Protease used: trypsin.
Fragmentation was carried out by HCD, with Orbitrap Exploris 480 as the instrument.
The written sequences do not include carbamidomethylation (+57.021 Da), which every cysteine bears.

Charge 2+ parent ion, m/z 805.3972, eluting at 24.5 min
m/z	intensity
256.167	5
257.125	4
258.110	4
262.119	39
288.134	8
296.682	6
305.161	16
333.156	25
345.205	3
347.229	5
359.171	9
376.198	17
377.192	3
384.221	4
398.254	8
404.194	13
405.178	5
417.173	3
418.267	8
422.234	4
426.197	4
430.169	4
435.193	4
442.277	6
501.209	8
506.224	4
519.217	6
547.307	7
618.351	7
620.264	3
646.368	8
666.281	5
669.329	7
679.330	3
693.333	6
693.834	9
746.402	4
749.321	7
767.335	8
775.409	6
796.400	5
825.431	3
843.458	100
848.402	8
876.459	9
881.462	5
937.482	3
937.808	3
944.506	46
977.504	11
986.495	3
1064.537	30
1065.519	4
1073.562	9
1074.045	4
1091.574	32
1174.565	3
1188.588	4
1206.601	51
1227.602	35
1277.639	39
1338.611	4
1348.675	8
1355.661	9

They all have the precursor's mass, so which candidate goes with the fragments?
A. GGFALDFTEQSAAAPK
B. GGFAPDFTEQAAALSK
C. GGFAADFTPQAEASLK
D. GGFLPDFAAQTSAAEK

Option C, GGFAADFTPQAEASLK.

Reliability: near certain, 99%
Peak assignments: 843.458: y_8, 1206.601: y_11, 944.506: y_9, 1277.639: y_12, 262.119: b_3, 1091.574: y_10, 333.156: b_4, 376.198: a_5, 305.161: a_4, 404.194: b_5, 1073.562: y_10-H2O, 418.267: y_4, 501.209: b_6-H2O, 767.335: b_8, 1348.675: y_13, 547.307: y_5, 618.351: y_6, 749.321: b_8-H2O, 519.217: b_6, 347.229: y_3, 405.178: int FAAD, 426.197: int PQAE, 258.110: int AAD, 1188.588: y_11-H2O, 422.234: y_8^2, 746.402: y_7